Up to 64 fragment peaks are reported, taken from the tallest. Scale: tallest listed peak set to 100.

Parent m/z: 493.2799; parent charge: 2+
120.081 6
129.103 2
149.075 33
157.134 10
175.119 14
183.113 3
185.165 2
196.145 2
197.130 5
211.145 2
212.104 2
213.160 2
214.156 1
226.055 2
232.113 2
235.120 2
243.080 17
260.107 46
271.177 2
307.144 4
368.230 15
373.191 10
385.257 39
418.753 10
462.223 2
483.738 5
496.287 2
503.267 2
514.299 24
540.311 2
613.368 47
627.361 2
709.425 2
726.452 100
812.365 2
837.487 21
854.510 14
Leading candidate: MQLVEPLR [almost certain, 99%]
Modified residues: none; Molecular formula: C43H76N12O12S; Error: +2.6 ppm; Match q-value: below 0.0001; Source protein: GMP synthase [glutamine-hydrolyzing] (guaA, Q577H0); Residues: 365-372; Organism: Brucella abortus; Measured neutral mass: 984.545 Da; Stretches of unproven order: P6-L7
Peak assignments:
* 175.119 = y1 +R
* 385.257 = y3 +PL
* 514.299 = y4 +E
* 613.368 = y5 +V
* 726.452 = y6 +L
* 854.510 = y7 +Q
* 260.107 = b2 +MQ
* 373.191 = b3 +L
* 271.177 = y2-NH3
* 368.230 = y3-NH3
* 496.287 = y4-H2O
* 709.425 = y6-NH3
* 837.487 = y7-NH3
* 418.753 = y7-H2O++
* 243.080 = b2-NH3
* 232.113 = a2
* 185.165 = int(LV-CO)
* 211.145 = int(PL)
* 213.160 = int(LV)

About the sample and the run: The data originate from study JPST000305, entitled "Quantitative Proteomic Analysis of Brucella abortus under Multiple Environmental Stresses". Organism of origin: Brucella abortus. Digestion protease: trypsin. Tandem mass spectra were obtained on Q Exactive.